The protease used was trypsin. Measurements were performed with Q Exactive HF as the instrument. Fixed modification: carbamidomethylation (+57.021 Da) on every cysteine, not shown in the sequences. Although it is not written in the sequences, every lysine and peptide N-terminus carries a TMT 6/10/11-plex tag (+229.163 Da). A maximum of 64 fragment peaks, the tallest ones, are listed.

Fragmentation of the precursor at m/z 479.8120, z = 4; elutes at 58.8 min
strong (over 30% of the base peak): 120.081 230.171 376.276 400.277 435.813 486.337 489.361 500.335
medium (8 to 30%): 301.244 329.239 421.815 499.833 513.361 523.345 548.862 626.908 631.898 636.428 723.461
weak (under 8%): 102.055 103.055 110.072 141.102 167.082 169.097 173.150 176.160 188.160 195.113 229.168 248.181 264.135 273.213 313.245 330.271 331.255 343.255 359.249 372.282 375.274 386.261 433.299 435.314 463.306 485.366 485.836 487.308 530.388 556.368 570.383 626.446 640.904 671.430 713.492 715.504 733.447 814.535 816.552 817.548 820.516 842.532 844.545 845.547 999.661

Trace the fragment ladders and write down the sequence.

Precursor m/z 479.8120 at 4+ works out to 1915.219 Da neutral mass.

The y series goes from the C-terminus, and its starting value is water plus a proton (19.018):
y1 376.276: +357.258 = K(+229.16)
y2 489.361: +113.085 = L/I
y3 636.428: +147.067 = F
y4 723.461: +87.033 = S
y5 820.516: +97.055 = P
From the end of the y ladder to the whole peptide (MH+): 1095.71 = unidentified residues

The b ions, taken from the N-terminus, build up from a proton (1.007):
b1 329.239: +328.232 = V with the terminal +229.16
b2 400.277: +71.038 = A
b3 513.361: +113.084 = L/I
b5 999.661: +486.300 = a gap that fits E + K(+229.16) (order open)

From b 999.661, y 820.516 and the neutral mass: 97.06 = P

That gives VAL[486.300 Da]PPSFLK; these steps do not settle the rest. L stands for leucine or isoleucine, which have the same mass.

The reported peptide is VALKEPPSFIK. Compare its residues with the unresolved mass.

K(tmt)E weighs 486.300, for the gap of 486.300.
Calculated mass 1915.212 Da; observed 1915.219 Da.

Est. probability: 0.99
Marked peaks: y1+ (376.276), y2+ (489.361), y3+ (636.428), y4+ (723.461), y5+ (820.516), b1+ (329.239), b2+ (400.277), b3+ (513.361), b4++ (435.813), b5+ (999.661), b5++ (500.335), b6++ (548.862), b8++ (640.904), y1-NH3+ (359.249), b8-H2O++ (631.898), a1+ (301.244), a2+ (372.282), a3+ (485.366), internal PP (195.113), internal KE (487.308), internal ALKE (671.430), immonium E (102.055), immonium F (120.081), whole tag (230.171)